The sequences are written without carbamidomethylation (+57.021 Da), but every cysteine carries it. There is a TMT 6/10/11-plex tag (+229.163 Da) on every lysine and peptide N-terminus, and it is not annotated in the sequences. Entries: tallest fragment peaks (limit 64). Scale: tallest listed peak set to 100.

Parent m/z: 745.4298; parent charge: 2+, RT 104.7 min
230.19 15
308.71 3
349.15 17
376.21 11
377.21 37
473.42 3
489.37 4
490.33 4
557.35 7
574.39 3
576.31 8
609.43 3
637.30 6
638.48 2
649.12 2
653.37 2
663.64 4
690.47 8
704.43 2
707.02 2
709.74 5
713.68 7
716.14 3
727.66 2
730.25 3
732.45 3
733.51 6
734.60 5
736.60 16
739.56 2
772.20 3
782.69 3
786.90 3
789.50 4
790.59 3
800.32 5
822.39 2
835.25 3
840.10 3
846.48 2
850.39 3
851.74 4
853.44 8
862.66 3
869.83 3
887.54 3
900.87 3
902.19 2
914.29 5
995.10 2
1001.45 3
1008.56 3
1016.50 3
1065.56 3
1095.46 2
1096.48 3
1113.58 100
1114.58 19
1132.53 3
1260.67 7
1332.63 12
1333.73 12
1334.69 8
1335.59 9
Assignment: FPYYNSLK (confidence 99%)
Mods: only the fixed ones
Molecular formula: C67[13C]8H110N12[15N]2O17
Calculated mass: 1488.8382 Da
Mass error: +4.6 ppm
Cleavages seen: 7 of 7
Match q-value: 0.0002
From protein: DENN domain-containing protein 3 (DENND3, A2RUS2)
Location: 116-123
Neutral mass: 1488.845 Da
Peak annotations: 1113.58 (y7) | 377.21 (b1) | 349.15 (a1) | 736.60 (prec-H2O++) | 376.21 (y1) | 690.47 (y4) | 853.44 (y5) | 576.31 (y3) | 557.35 (y7++) | 637.30 (b3) | 914.29 (b5) | 800.32 (b4) | 489.37 (y2) | 1001.45 (b6) | 1016.50 (y6) | 609.43 (a3) | 1095.46 (y7-H2O) | 638.48 (b3 13C)

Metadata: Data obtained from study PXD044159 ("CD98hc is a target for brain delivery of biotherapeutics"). Origin (species): Homo sapiens. The sample was digested using trypsin. The mass spectrometer used was Orbitrap Fusion, with CID as the fragmentation method. Expect fragment mass errors of up to 0.5 m/z.